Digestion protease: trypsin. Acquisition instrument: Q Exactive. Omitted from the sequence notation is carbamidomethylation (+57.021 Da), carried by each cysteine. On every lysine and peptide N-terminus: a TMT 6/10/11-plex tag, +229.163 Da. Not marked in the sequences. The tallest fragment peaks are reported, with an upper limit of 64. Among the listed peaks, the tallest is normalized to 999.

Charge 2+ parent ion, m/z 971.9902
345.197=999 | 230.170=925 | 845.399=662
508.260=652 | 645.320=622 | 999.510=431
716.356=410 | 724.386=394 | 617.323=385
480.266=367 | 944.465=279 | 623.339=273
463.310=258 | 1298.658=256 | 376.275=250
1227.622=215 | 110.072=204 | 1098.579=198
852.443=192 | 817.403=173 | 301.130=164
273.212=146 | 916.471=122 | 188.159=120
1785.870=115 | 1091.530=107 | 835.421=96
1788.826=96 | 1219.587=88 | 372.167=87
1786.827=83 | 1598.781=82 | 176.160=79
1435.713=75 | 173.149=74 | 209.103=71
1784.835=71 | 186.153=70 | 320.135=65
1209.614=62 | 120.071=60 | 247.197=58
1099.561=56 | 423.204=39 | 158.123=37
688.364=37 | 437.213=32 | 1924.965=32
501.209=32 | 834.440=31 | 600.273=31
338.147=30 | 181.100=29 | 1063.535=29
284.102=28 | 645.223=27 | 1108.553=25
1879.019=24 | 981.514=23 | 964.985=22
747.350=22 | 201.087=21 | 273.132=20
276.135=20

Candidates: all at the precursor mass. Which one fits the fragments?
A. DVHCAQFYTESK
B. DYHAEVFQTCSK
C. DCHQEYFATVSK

B, i.e. DYHAEVFQTCSK. The b and y ion matches total 4 for A, 19 for B and 4 for C.

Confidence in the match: 0.99
Matched peaks: 110.072: immonium H, 201.087: int AE, 209.103: int HA, 230.170: intact tag, 273.132: int YH-CO, 276.135: int FQ, 301.130: int YH, 320.135: int HAE-H2O, 338.147: int HAE, 345.197: b(1), 372.167: int YHA, 376.275: y(1), 437.213: int HAEV, 463.310: y(2), 480.266: a(2), 501.209: int YHAE, 508.260: b(2), 617.323: a(3), 623.339: y(3), 645.320: b(3), 688.364: a(4), 716.356: b(4), 724.386: y(4), 817.403: a(5), 834.440: y(5)-H2O, 835.421: y(5)-NH3, 845.399: b(5), 852.443: y(5), 916.471: a(6), 944.465: b(6), 999.510: y(6), 1063.535: a(7), 1091.530: b(7), 1098.579: y(7), 1209.614: y(8)-H2O, 1219.587: b(8), 1227.622: y(8), 1298.658: y(9), 1435.713: y(10), 1598.781: y(11)